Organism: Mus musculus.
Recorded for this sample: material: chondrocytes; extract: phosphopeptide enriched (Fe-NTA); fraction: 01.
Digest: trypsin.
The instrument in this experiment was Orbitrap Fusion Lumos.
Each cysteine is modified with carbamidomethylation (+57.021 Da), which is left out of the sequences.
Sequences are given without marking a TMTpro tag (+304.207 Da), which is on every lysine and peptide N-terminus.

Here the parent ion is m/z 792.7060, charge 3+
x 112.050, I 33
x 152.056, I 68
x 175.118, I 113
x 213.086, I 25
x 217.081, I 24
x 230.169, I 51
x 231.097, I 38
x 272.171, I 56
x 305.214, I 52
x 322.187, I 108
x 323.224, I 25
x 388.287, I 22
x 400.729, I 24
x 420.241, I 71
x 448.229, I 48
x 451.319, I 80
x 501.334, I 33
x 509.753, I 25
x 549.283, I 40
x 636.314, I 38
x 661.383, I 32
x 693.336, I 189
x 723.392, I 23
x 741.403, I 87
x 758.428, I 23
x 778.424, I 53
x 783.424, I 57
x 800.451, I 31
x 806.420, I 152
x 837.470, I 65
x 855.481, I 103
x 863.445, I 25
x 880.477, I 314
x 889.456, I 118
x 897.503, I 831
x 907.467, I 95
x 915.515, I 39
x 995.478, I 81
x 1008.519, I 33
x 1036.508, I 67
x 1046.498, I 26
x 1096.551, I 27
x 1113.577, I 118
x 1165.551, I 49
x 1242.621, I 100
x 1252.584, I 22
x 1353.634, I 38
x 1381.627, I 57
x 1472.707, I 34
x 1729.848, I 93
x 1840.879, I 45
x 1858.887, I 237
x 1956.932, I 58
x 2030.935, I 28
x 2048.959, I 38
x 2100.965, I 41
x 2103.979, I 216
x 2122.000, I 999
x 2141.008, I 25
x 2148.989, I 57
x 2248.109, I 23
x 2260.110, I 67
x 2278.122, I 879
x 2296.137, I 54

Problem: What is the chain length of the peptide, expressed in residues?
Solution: The peptide is 18 residues long.

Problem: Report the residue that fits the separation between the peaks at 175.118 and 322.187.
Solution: The interval measures 147.069 and matches phenylalanine (F), residue mass 147.068.

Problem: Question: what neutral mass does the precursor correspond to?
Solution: Multiplying (m/z − 1.00728) by 3 gives a neutral mass of 2375.096 Da.

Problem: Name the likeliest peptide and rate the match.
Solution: {"DESGLTEESEPPVRGS[+79.9663]FR": "99%"}

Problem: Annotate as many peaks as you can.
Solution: {"y1": 175.118, "int(TE-H2O)": 213.086, "int(ES)": 217.081, "int(TE)": 231.097, "whole tag": 305.214, "y2": 322.187, "y7-H3PO4++": 400.729, "b1": 420.241, "y4-H3PO4": 448.229, "b2": 549.283, "b3": 636.314, "b4": 693.336, "a5": 778.424, "y7-H3PO4": 800.451, "b5": 806.420, "b6-H2O": 889.456, "y8-H3PO4": 897.503, "b6": 907.467, "y8": 995.478, "a7": 1008.519, "b7": 1036.508, "y10-H3PO4": 1113.577, "b8": 1165.551, "y11-H3PO4": 1242.621, "b9": 1252.584, "a10": 1353.634, "b10": 1381.627, "y13-H3PO4": 1472.707, "y16-H3PO4": 1729.848, "y17-H3PO4": 1858.887, "b16-H3PO4": 1956.932}

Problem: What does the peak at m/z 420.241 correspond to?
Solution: The identity of the m/z 420.241 peak is b1: the first residue (D), charge 1+.

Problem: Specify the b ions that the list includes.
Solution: b1, b2, b3, b4, b5, b6, b7, b8, b9 and b10.

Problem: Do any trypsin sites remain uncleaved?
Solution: No cut occurred after R14, so the count is 1.

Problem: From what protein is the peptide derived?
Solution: Rho guanine nucleotide exchange factor 5 (Arhgef5, E9Q7D5), residues 938 to 955.